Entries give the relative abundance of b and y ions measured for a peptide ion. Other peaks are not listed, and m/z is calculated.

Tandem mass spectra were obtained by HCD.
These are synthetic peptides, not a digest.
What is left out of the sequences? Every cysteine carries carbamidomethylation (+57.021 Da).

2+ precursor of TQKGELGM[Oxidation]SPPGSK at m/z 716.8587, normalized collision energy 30
147.11 6 y1
230.11 75 b2
234.14 4 y2
291.17 5 y3
358.21 5 b3
388.22 12 y4
415.23 5 b4
485.27 61 y5
544.27 15 b5
572.30 16 y6
602.31 100 y12(2+)
657.36 21 b6
666.33 4 y13(2+)
719.34 4 y7
776.36 33 y8
861.41 5 b8
889.44 28 y9
948.45 6 b9
1018.49 11 y10
1075.51 82 y11
1203.60 41 y12

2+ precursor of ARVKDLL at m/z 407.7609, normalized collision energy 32
132.10 21 y1
228.15 8 b2
245.19 6 y2
285.67 28 b5(2+)
327.21 4 b3
342.21 22 b6(2+)
455.31 20 b4
570.34 100 b5
587.38 1 y5
683.42 16 b6

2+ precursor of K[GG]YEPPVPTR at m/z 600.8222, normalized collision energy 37
175.12 29 y1
333.70 4 y6(2+)
373.22 14 y3
406.21 6 b2
535.25 16 b3
569.34 10 y5
666.39 100 y6
795.44 21 y7
958.50 14 y8

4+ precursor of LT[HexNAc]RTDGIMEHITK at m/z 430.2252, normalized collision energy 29
147.11 33 y1
248.16 36 y2
249.66 16 y4(2+)
361.24 27 y3
379.70 33 y6(2+)
424.21 6 b6(2+)
498.30 33 y4
522.26 5 y9(2+)
627.35 48 y5
650.84 24 y11(2+)
758.39 100 y6

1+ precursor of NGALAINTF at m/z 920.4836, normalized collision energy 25
172.07 3 b2
243.11 25 b3
267.13 4 y2
356.19 31 b4
381.18 7 y3
427.23 100 b5
494.26 7 y4
540.31 41 b6
565.30 8 y5
654.36 11 b7
678.38 6 y6
749.42 1 y7
755.40 17 b8
806.44 1 y8

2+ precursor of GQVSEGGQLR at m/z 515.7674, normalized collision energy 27
175.12 3 y1
186.09 95 b2
285.16 23 b3
288.20 3 y2
372.19 4 b4
373.69 2 y7(2+)
416.26 1 y3
423.23 7 y8(2+)
473.28 5 y4
501.23 2 b5
530.30 37 y5
659.35 23 y6
746.38 100 y7
845.45 57 y8

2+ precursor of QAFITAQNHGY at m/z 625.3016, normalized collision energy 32
200.10 38 b2
239.10 2 y2
347.17 46 b3
376.16 33 y3
395.68 2 y7(2+)
452.22 2 y8(2+)
490.20 19 y4
525.75 9 y9(2+)
534.76 5 b10(2+)
618.26 14 y5
689.30 45 y6
790.35 100 y7
903.43 34 y8
1050.50 36 y9
1121.54 5 y10

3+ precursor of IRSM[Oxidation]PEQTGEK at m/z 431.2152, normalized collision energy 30
147.11 24 y1
179.12 4 b3(2+)
252.63 28 b4(2+)
270.19 9 b2
276.16 5 y2
301.16 3 b5(2+)
333.18 15 y3
357.22 26 b3
365.68 4 b6(2+)
394.69 9 y7(2+)
434.22 25 y4
504.26 100 b4
562.28 27 y5
589.78 9 y10(2+)
691.33 7 y6
730.36 6 b6
788.38 17 y7

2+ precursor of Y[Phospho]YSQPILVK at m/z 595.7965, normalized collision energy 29
147.11 22 y1
246.18 15 y2
359.27 20 y3
407.10 31 b2
472.35 3 y4
474.28 2 y8(2+)
494.13 13 b3
569.40 89 y5
622.19 4 b4
697.46 9 y6
784.49 100 y7
832.33 1 b6
945.41 2 b7
947.56 8 y8
1044.48 1 b8

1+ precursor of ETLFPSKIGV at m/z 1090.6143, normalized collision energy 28
231.10 2 b2
344.18 13 b3
416.29 13 y4
491.25 6 b4
503.32 2 y5
588.30 3 b5
600.37 100 y6
675.33 2 b6
747.44 20 y7
803.43 12 b7
860.52 5 y8
916.51 67 b8
961.57 2 y9
973.54 12 b9

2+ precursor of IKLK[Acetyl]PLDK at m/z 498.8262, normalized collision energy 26
147.11 8 y1
242.19 23 b2
262.14 6 y2
355.27 5 b3
442.28 64 y7(2+)
472.28 39 y4
525.38 9 b4
622.43 1 b5
642.38 21 y5
735.51 3 b6
755.47 100 y6
850.54 8 b7
883.56 8 y7